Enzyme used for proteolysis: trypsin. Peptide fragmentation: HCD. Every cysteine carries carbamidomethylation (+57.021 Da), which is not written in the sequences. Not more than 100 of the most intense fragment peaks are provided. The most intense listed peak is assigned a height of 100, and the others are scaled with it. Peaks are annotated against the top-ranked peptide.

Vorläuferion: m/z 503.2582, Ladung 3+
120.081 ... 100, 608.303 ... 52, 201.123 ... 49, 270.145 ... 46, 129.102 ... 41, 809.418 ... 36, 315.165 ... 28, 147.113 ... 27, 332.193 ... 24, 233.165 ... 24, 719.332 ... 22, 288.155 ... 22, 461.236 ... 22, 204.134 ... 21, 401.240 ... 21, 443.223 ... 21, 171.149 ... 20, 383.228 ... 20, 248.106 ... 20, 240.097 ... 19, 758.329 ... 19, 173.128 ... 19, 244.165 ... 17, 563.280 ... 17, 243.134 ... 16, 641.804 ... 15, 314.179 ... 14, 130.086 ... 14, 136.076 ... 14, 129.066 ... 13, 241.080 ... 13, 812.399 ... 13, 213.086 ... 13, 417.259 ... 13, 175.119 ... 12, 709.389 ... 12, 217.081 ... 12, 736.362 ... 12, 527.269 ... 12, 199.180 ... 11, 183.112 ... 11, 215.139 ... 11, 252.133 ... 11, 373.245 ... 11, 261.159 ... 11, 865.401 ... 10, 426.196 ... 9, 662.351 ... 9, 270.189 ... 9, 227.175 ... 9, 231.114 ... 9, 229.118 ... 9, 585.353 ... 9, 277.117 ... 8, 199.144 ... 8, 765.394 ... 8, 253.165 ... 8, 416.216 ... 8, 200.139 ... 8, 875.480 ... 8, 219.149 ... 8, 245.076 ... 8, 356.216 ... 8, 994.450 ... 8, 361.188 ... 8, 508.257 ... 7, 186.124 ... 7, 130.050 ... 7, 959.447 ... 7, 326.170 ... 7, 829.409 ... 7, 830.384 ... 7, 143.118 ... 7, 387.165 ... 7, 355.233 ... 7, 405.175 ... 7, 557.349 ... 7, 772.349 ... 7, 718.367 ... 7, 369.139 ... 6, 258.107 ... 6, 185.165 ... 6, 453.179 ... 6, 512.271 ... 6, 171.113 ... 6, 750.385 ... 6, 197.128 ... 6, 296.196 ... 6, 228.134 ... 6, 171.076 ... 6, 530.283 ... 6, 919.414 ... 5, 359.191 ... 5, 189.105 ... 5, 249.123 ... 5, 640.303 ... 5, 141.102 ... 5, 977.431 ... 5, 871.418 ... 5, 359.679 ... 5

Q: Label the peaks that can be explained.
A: 147.113 (y1 +K), 204.134 (y2 +G), 332.193 (y3 +Q), 461.236 (y4 +Q(deam)), 608.303 (y5 +F), 736.362 (y6 +Q), 865.401 (y7 +E), 994.450 (y8 +E), 201.123 (b2 +IS), 288.155 (b3 +S), 401.240 (b4 +L), 129.102 (y1-H2O), 130.086 (y1-NH3), 186.124 (y2-H2O), 315.165 (y3-NH3), 443.223 (y4-H2O), 719.332 (y6-NH3), 183.112 (b2-H2O), 270.145 (b3-H2O), 383.228 (b4-H2O), 173.128 (a2), 373.245 (a4), 356.216 (internal LLE), 387.165 (internal EQF-H2O), 405.175 (internal EQF), 120.081 (imm(F))

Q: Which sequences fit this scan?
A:
- ISSLLEEQFQ(deam)QGK	99%

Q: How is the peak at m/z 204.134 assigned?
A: The peak at m/z 204.134 is y2: the last 2 residues (GK), charge 1+.

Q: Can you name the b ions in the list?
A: b2, b3 and b4.

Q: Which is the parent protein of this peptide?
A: Small ribosomal subunit protein eS8 (RPS8, P62241), residues 158 to 170.

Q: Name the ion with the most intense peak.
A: m/z 120.081 corresponds to imm(F), i.e. the immonium ion of phenylalanine.